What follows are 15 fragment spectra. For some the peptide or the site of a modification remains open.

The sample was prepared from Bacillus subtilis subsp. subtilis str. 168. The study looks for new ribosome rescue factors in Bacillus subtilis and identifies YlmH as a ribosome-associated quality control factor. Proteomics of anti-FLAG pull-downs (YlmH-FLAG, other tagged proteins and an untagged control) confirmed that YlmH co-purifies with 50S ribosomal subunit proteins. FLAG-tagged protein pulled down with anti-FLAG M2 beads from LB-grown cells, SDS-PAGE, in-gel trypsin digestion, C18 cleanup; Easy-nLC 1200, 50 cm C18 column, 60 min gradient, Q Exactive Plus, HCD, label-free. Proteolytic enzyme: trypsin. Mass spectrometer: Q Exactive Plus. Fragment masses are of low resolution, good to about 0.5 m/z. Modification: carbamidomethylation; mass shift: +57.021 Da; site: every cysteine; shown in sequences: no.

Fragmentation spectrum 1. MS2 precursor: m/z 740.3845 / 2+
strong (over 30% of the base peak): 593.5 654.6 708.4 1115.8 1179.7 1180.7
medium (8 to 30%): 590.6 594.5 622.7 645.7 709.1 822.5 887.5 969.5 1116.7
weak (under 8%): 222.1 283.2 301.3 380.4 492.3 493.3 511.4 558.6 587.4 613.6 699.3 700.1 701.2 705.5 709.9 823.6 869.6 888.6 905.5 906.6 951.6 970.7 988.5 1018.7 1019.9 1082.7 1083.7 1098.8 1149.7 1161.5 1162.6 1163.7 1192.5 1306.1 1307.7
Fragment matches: 283.2 = b3-H2O, 301.3 = b3, 492.3 = y4, 511.4 = b5, 590.6 = y10++, 593.5 = y5, 594.5 = y5 13C, 645.7 = y11-H2O++, 654.6 = y11++, 708.4 = y6, 822.5 = y7, 823.6 = y7 13C, 869.6 = b8-H2O, 887.5 = b8, 888.6 = b8 13C, 969.5 = y8, 1082.7 = y9, 1083.7 = y9 13C, 1162.6 = y10-NH3, 1163.7 = y10-NH3 13C, 1179.7 = y10, 1180.7 = y10 13C
Interpretation: ATKPIM[+15.9949]NDTGFIR (confidence 99%)
Calculated monoisotopic mass: 1478.7551 Da; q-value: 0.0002

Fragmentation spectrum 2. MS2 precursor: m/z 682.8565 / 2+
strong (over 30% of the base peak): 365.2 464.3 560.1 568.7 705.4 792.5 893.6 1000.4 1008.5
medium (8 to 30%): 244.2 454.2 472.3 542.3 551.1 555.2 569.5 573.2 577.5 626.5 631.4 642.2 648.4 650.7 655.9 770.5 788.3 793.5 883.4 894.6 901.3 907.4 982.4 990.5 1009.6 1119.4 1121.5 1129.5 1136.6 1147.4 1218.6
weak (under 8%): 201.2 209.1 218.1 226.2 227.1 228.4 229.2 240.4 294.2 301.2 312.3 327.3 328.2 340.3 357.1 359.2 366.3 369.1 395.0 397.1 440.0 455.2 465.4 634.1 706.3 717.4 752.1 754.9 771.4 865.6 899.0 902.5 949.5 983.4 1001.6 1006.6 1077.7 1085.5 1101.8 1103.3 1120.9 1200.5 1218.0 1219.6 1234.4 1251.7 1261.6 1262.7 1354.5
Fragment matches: 218.1 = y2, 229.2 = b2, 340.3 = b3-NH3, 357.1 = b3, 365.2 = y3, 366.3 = y3 13C, 454.2 = b4-H2O, 464.3 = y4, 465.4 = y4 13C, 472.3 = b4, 555.2 = b5-H2O, 568.7 = y11++, 573.2 = b5, 577.5 = y5, 626.5 = y12++, 631.4 = y6-NH3, 642.2 = b6-H2O, 648.4 = y6, 705.4 = y7, 706.3 = y7 13C, 717.4 = b7, 788.3 = b8, 792.5 = y8, 793.5 = y8 13C, 883.4 = b9-H2O, 893.6 = y9, 894.6 = y9 13C, 901.3 = b9, 982.4 = b10-H2O, 990.5 = y10-H2O, 1000.4 = b10, 1008.5 = y10, 1009.6 = y10 13C, 1119.4 = y11-NH3 or a11, 1129.5 = b11-H2O, 1136.6 = y11, 1147.4 = b11, 1200.5 = b12-H2O, 1218.6 = b12, 1219.6 = b12 13C, 1251.7 = y12
Interpretation: LDQDTSGAIVFAK (confidence 99%)
Calculated monoisotopic mass: 1363.6983 Da; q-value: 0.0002

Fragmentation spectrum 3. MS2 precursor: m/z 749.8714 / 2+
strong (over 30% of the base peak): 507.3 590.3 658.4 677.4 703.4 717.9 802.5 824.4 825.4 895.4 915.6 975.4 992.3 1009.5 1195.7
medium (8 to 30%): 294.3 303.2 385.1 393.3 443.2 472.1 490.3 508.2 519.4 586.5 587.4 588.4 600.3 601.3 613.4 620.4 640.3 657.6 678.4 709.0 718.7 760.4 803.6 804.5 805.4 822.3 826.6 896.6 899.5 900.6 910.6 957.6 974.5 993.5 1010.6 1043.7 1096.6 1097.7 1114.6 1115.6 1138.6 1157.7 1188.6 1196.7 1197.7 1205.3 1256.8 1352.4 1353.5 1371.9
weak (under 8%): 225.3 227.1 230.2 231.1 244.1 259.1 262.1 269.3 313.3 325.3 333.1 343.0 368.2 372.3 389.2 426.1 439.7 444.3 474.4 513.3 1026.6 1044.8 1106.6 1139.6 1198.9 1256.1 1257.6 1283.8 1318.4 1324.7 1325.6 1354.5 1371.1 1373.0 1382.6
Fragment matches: 294.3 = y2, 333.1 = a4, 343.0 = b4-H2O, 393.3 = y3, 472.1 = b5-H2O, 490.3 = b5, 507.3 = y4, 508.2 = y4 13C, 587.4 = b6-NH3, 588.4 = b6-NH3 13C, 620.4 = y5, 677.4 = y6, 678.4 = y6 13C, 805.4 = b8-NH3, 822.3 = b8, 824.4 = y7, 825.4 = y7 13C, 895.4 = y8, 896.6 = y8 13C, 974.5 = b10-H2O, 975.4 = b10-NH3, 992.3 = b10, 993.5 = b10 13C, 1009.5 = y9, 1010.6 = y9 13C, 1106.6 = b11, 1138.6 = y10, 1139.6 = y10 13C, 1188.6 = b12-NH3, 1195.7 = y11, 1196.7 = y11 13C, 1324.7 = a13
Interpretation: FGVGENAFGINVM[+15.9949]K (confidence 99%)
Calculated monoisotopic mass: 1497.7286 Da; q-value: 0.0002

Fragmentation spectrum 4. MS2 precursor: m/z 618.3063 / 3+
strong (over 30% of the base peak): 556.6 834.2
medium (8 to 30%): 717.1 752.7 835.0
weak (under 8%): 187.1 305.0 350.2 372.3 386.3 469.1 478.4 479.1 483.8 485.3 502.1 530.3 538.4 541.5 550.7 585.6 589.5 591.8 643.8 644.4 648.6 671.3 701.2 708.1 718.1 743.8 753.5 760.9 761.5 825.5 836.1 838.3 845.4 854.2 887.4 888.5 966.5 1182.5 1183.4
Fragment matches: 478.4 = y12+++, 483.8 = y8++, 538.4 = y4, 541.5 = y9++, 556.6 = y14+++, 589.5 = y15+++, 591.8 = y10++, 648.6 = y11++, 671.3 = b6, 717.1 = y12++, 752.7 = y13++, 834.2 = y14++, 838.3 = y7, 854.2 = b15++, 887.4 = b8, 888.5 = b8 13C, 1182.5 = y10, 1183.4 = y10 13C
Interpretation: SVYAHLTDKGNEYLDK (confidence 99%)
Calculated monoisotopic mass: 1851.9003 Da; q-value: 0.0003

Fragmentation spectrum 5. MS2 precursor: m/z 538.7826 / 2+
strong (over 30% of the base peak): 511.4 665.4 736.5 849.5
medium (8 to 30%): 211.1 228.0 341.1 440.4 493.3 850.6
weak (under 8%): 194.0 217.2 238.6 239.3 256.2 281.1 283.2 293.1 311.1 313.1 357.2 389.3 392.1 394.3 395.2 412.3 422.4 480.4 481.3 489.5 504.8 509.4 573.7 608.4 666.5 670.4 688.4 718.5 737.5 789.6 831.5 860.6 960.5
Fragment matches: 211.1 = b2-NH3, 228.0 = b2, 341.1 = b3, 392.1 = y4, 395.2 = b4-NH3, 412.3 = b4, 489.5 = y10++, 493.3 = y5, 608.4 = y6, 665.4 = y7, 666.5 = y7 13C, 736.5 = y8, 737.5 = y8 13C, 831.5 = y9-H2O, 849.5 = y9, 850.6 = y9 13C, 960.5 = y10-NH3
Interpretation: VQLAGDTTGSK (confidence 99%)
Calculated monoisotopic mass: 1075.5510 Da; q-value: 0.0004

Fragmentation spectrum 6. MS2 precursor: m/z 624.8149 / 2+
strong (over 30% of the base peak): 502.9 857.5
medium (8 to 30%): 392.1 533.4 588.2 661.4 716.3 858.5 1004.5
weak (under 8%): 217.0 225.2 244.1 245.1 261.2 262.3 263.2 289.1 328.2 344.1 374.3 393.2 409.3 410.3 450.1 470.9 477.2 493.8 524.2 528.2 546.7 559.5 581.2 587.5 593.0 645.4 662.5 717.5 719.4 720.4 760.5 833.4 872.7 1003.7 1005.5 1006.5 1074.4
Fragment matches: 502.9 = y10++, 587.5 = y6
Interpretation: NEFISATAGNPK (confidence 90%)
Calculated monoisotopic mass: 1247.6146 Da; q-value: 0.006

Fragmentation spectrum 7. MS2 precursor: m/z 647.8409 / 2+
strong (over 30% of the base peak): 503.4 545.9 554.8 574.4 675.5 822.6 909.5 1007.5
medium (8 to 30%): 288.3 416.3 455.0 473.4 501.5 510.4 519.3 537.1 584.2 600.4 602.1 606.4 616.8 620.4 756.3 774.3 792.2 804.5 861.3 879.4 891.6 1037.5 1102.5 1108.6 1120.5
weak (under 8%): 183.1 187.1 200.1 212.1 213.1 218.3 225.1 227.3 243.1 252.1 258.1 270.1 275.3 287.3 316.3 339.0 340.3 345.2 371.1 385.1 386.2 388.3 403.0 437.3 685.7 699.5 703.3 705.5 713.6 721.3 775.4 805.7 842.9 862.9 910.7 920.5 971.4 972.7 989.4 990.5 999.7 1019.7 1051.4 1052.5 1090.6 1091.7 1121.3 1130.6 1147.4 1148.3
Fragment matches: 187.1 = b2, 258.1 = b3, 288.3 = y2, 386.2 = b4, 416.3 = y3, 473.4 = b5, 503.4 = y4, 510.4 = y9-H2O++, 519.3 = y9++, 545.9 = y10-H2O++, 554.8 = y10++, 574.4 = y5, 620.4 = b6, 675.5 = y6, 703.3 = b7-H2O, 721.3 = b7, 774.3 = b8-H2O, 792.2 = b8, 804.5 = y7-H2O, 805.7 = y7-H2O 13C, 822.6 = y7, 861.3 = b9-H2O, 879.4 = b9, 891.6 = y8-H2O, 909.5 = y8, 910.7 = y8 13C, 1007.5 = b10, 1019.7 = y9-H2O, 1037.5 = y9, 1090.6 = y10-H2O, 1108.6 = y10, 1120.5 = b11, 1121.3 = b11 13C
Interpretation: SVAQSFTASQLR (confidence 99%)
Calculated monoisotopic mass: 1293.6677 Da; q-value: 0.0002

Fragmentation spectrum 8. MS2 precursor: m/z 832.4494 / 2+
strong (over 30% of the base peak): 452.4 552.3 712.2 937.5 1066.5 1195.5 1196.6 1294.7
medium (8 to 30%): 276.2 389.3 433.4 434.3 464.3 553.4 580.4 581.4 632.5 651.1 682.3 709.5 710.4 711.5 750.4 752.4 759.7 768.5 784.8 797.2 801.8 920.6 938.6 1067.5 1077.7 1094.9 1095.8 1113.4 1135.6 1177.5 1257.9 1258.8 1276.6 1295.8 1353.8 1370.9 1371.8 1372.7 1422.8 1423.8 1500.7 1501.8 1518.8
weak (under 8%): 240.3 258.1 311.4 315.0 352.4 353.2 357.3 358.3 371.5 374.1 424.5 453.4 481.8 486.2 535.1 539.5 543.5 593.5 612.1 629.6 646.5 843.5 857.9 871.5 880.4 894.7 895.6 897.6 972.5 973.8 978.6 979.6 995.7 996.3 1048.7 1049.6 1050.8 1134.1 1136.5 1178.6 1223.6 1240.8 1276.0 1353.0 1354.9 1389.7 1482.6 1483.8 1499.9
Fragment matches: 258.1 = y2-H2O, 276.2 = y2, 352.4 = b3-H2O, 389.3 = y3, 452.4 = b4-NH3, 453.4 = b4-NH3 13C, 552.3 = y4, 553.4 = y4 13C, 580.4 = b5-H2O, 581.4 = b5-NH3, 709.5 = b6-H2O, 712.2 = y12++, 752.4 = y6, 759.7 = y13-H2O++ or b13++, 768.5 = y13++, 880.4 = y7, 920.6 = y8-NH3, 937.5 = y8, 938.6 = y8 13C, 995.7 = b9-H2O, 1066.5 = y9, 1067.5 = y9 13C, 1195.5 = y10, 1196.6 = y10 13C, 1294.7 = y11, 1295.8 = y11 13C, 1422.8 = y12, 1423.8 = y12 13C, 1499.9 = b13-H2O, 1500.7 = b13-NH3, 1501.8 = b13-NH3 13C
Interpretation: QIKVEEGQTVYIEK (confidence 99%)
Calculated monoisotopic mass: 1662.8829 Da; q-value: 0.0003

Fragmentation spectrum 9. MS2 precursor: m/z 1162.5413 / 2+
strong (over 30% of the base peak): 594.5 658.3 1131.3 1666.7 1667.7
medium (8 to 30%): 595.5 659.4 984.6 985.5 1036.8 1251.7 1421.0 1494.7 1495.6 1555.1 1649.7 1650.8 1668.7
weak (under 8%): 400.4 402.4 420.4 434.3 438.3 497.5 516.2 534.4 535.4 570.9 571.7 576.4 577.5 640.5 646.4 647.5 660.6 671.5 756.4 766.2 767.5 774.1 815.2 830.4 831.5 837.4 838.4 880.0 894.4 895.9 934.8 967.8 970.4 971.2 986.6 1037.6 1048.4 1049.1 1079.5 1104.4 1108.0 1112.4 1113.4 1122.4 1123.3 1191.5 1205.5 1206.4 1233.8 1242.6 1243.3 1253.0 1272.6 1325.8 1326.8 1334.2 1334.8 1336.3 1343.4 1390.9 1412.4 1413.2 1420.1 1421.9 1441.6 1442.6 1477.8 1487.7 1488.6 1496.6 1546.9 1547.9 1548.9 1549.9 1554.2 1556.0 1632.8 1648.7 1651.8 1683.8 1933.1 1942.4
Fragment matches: 658.3 = y6, 659.4 = y6 13C, 830.4 = y8, 831.5 = y8 13C, 837.4 = b7, 1104.4 = b10-H2O, 1122.4 = b10, 1123.3 = b10 13C, 1487.7 = y15, 1488.6 = y15 13C, 1494.7 = b14, 1495.6 = b14 13C, 1648.7 = b16-H2O, 1649.7 = b16-NH3, 1666.7 = b16
Interpretation: NVLIEMHGNNGSIDGDPPAAM[+15.9949]R (confidence 60%)

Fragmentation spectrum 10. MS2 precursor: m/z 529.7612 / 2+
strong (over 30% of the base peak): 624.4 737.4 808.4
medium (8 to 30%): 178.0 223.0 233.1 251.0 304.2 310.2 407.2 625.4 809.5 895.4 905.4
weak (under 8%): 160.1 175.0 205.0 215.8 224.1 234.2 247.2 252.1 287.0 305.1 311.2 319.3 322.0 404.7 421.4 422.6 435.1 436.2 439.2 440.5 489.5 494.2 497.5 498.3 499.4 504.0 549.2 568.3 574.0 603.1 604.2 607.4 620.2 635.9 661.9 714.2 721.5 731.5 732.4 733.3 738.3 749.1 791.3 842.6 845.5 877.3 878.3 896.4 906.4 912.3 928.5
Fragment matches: 223.0 = a2, 233.1 = b2-H2O, 251.0 = b2, 304.2 = b3-H2O, 310.2 = y2, 322.0 = b3, 407.2 = a4, 435.1 = b4, 436.2 = b4 13C, 439.2 = y3, 603.1 = b6-NH3, 604.2 = b6-NH3 13C, 624.4 = y5, 625.4 = y5 13C, 731.5 = b7-H2O, 737.4 = y6, 738.3 = y6 13C, 808.4 = y7, 809.5 = y7 13C, 877.3 = y8-H2O, 878.3 = y8-H2O 13C, 895.4 = y8, 896.4 = y8 13C, 912.3 = b8
Interpretation: YSALNAEYK (confidence 99%)
Calculated monoisotopic mass: 1057.5080 Da; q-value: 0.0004

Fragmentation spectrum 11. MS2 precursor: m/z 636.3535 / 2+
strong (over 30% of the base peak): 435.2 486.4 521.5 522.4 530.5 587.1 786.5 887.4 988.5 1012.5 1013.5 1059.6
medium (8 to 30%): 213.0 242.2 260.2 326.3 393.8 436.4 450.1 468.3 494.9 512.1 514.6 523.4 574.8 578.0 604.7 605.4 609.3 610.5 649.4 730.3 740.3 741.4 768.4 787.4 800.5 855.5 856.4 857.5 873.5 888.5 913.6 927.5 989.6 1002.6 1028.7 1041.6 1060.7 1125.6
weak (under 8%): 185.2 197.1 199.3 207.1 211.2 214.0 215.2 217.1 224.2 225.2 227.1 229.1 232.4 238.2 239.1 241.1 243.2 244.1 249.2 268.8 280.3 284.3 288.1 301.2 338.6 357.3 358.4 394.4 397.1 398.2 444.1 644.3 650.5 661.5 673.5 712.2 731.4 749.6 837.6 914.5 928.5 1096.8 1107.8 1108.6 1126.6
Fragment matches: 185.2 = a2, 242.2 = y2-H2O, 260.2 = y2, 284.3 = b3, 357.3 = a4, 393.8 = y6++ or b7++, 468.3 = b5-H2O or y4-H2O, 486.4 = y4 or b5, 494.9 = y8++, 521.5 = y9-H2O++, 530.5 = y9++, 587.1 = y10++, 605.4 = b6-H2O, 649.4 = y5, 650.5 = y5 13C, 768.4 = b7-H2O or y6-H2O, 786.5 = y6, 787.4 = y6 13C, 855.5 = a8, 887.4 = y7, 888.5 = y7 13C, 988.5 = y8, 989.6 = y8 13C, 1012.5 = b9, 1013.5 = b9 13C, 1041.6 = y9-H2O, 1059.6 = y9, 1060.7 = y9 13C, 1107.8 = b10-H2O, 1108.6 = b10-H2O 13C, 1125.6 = b10, 1126.6 = b10 13C
Interpretation: VLATTHYPELK (confidence 99%)
Calculated monoisotopic mass: 1270.6921 Da; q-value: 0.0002

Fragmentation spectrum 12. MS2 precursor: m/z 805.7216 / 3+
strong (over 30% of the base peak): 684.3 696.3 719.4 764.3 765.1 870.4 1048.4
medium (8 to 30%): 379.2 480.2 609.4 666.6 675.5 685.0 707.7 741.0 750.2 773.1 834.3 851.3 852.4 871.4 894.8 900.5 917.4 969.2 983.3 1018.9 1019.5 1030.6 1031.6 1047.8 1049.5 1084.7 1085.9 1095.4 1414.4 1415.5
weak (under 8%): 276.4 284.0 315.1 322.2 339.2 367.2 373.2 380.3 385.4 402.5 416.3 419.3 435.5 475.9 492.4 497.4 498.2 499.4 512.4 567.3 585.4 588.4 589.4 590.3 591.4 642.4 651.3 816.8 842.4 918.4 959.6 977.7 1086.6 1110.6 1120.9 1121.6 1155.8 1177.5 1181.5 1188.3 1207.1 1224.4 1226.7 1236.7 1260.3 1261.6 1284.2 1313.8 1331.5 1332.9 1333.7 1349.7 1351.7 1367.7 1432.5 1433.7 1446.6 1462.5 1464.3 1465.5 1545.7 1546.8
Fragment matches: 379.2 = y3, 380.3 = y3 13C, 480.2 = y4, 492.4 = y9++, 591.4 = y5-H2O, 609.4 = y5, 666.6 = b12++, 675.5 = y13-H2O++, 684.3 = y13++, 696.3 = y6, 741.0 = y14-H2O++, 750.2 = y14++, 764.3 = b14-H2O++, 852.4 = y8-H2O, 870.4 = y8, 871.4 = y8 13C, 900.5 = b8-NH3, 917.4 = b8, 918.4 = b8 13C, 959.6 = b18-H2O++, 983.3 = y9, 1018.9 = b19++, 1030.6 = b9-H2O, 1047.8 = b20++, 1048.4 = b9, 1049.5 = b9 13C, 1084.7 = y10, 1095.4 = y20++, 1331.5 = b12, 1367.7 = y13, 1432.5 = b13, 1433.7 = b13 13C, 1545.7 = b14, 1546.8 = b14 13C
Interpretation: ILYANTQLMPDATISSSETGM[+15.9949]R (confidence 99%)
Calculated monoisotopic mass: 2414.1458 Da; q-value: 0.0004

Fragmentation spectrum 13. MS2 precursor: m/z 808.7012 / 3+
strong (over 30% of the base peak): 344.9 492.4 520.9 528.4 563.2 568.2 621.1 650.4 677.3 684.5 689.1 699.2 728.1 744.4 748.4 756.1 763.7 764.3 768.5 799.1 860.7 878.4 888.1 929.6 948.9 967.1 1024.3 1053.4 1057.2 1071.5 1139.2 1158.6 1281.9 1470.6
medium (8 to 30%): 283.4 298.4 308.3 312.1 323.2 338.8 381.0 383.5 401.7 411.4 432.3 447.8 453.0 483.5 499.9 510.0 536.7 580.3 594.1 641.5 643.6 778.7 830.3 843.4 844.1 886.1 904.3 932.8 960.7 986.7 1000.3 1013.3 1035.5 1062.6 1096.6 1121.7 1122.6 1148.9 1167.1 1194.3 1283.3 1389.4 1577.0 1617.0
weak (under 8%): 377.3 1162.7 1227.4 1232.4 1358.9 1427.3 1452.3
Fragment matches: 312.1 = b3, 492.4 = y4, 563.2 = y5, 650.4 = y6, 677.3 = y13++, 748.4 = y15++, 830.3 = b8, 843.4 = b17-H2O++, 888.1 = b18++, 929.6 = b9, 967.1 = b20++, 1057.2 = y21++, 1071.5 = b11, 1158.6 = b12, 1162.7 = y11-NH3
Interpretation: [-17.0265]-QISSSSEQVAASSEELSASAEESK (confidence 90%)
Calculated monoisotopic mass: 2423.0824 Da; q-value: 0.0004

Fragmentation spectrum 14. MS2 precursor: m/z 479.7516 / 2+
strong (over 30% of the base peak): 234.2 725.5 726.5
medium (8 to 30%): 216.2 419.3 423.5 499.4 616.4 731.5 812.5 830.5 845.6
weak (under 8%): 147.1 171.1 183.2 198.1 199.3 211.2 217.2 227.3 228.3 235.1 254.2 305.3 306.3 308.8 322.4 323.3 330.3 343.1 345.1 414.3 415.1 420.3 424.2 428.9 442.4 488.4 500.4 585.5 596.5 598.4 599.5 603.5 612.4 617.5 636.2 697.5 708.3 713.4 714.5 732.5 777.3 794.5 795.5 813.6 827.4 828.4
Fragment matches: 211.2 = b2-NH3, 216.2 = y2-H2O, 228.3 = b2, 234.2 = y2, 308.8 = y5++, 423.5 = y7++, 442.4 = y4-H2O, 499.4 = b4, 500.4 = b4 13C, 596.5 = b5, 598.4 = y5-H2O, 616.4 = y5, 617.5 = y5 13C, 708.3 = b6-NH3, 713.4 = y6-H2O, 725.5 = b6, 726.5 = b6 13C, 731.5 = y6, 732.5 = y6 13C, 794.5 = b7-H2O, 812.5 = b7, 813.6 = b7 13C, 827.4 = y7-H2O, 845.6 = y7
Interpretation: LNDRPESK (confidence 99%)
Calculated monoisotopic mass: 957.4880 Da; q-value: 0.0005

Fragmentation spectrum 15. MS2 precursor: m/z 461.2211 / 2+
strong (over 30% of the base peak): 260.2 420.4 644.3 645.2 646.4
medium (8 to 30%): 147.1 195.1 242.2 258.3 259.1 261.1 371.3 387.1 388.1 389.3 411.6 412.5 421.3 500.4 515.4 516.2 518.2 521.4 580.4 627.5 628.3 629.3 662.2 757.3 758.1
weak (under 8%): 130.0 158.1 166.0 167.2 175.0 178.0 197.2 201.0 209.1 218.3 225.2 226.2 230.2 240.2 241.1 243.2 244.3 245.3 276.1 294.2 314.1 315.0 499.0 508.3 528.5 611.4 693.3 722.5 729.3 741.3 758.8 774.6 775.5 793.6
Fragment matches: 147.1 = y1, 242.2 = y2-H2O, 259.1 = b2-NH3, 260.2 = y2, 276.1 = b2, 387.1 = b3-NH3, 389.3 = y3, 518.2 = y4, 629.3 = y5-NH3, 644.3 = b5-H2O, 645.2 = b5-H2O 13C, 646.4 = y5, 662.2 = b5, 757.3 = b6-H2O, 758.1 = b6-H2O 13C
Interpretation: QM[+15.9949]QEELK (confidence 99%)
Calculated monoisotopic mass: 920.4273 Da; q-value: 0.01